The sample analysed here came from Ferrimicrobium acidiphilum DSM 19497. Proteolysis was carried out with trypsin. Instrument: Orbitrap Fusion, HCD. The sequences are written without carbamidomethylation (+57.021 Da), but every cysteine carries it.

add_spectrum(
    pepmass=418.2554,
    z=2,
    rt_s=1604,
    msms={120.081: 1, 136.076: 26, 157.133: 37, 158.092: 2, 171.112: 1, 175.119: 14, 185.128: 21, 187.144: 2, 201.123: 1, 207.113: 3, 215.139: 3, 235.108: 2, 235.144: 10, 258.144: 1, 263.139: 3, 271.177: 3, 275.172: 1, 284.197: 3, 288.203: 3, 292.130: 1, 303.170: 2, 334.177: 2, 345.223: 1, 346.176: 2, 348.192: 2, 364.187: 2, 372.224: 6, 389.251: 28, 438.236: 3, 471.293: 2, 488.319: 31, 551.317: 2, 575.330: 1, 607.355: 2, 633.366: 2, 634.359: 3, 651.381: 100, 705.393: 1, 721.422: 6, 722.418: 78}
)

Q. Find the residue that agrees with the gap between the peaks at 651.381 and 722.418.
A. Here the gap is 71.037, a match for alanine (A) with its residue mass of 71.037.

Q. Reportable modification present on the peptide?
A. None to report.

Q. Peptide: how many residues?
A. 7 residues long.

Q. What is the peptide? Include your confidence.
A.
1. IAYVTLR	near certain

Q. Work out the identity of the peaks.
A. immonium Y 136.076; a2 157.133; y1-NH3 158.092; y1 175.119; b2 185.128; int. TL-CO 187.144; int. VT 201.123; int. AY-CO 207.113; int. TL 215.139; int. AY 235.108; int. YV-CO 235.144; int. YV 263.139; y2-NH3 271.177; y2 288.203; int. AYV 334.177; int. YVT-H2O 346.176; b3 348.192; int. YVT 364.187; y3-NH3 372.224; y3 389.251; y4-NH3 471.293; y4 488.319; y5-H2O 633.366; y5-NH3 634.359; y5 651.381; y6-NH3 705.393; y6 722.418
Another precursor seems to contribute: IGLLYQK (2+), giving b2 171.112; y2 275.172; b3 284.197; y3 438.236; y4 551.317; y6 721.422